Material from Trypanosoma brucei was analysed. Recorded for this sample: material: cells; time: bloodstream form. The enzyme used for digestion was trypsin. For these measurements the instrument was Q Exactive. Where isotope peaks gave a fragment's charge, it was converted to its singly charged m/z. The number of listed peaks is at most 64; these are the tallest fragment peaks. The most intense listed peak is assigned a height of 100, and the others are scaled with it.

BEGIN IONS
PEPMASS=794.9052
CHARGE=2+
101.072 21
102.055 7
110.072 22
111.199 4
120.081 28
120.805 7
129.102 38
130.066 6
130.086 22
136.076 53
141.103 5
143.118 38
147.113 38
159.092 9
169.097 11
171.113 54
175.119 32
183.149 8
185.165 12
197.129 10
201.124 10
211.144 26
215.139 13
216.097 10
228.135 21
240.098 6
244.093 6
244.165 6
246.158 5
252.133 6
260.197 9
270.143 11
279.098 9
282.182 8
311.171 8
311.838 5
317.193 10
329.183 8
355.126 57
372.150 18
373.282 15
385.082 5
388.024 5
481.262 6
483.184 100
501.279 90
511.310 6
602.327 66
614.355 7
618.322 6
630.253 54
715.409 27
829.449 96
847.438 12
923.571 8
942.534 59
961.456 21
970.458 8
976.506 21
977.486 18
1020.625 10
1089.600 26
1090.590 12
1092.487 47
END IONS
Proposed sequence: QDQQFLNLTPSAAR
Reliability: 99%
PTMs: none
Molecular formula: C68H109N21O23
Calculated mass: 1587.8005 Da
Explained intensity: 55%
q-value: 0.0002
Source protein: Coronin (Tb08.28F14.610, Q57W63)
Residues: 40-53
Species: Trypanosoma brucei
Residues the ladder does not order: Q1-D2, P10-S11
Annotation:
- 101.072: a1
- 120.081: imm(F)
- 175.119: y1
- 197.129: int LT-H2O
- 215.139: int LT
- 216.097: a2
- 228.135: int LN
- 244.093: b2
- 246.158: y2
- 311.171: int NLT-H2O
- 317.193: y3
- 329.183: int NLT
- 355.126: b3-NH3
- 372.150: b3
- 483.184: b4-NH3
- 501.279: y5
- 602.327: y6
- 630.253: b5-NH3
- 715.409: y7
- 829.449: y8
- 942.534: y9
- 970.458: b8-NH3
- 1089.600: y10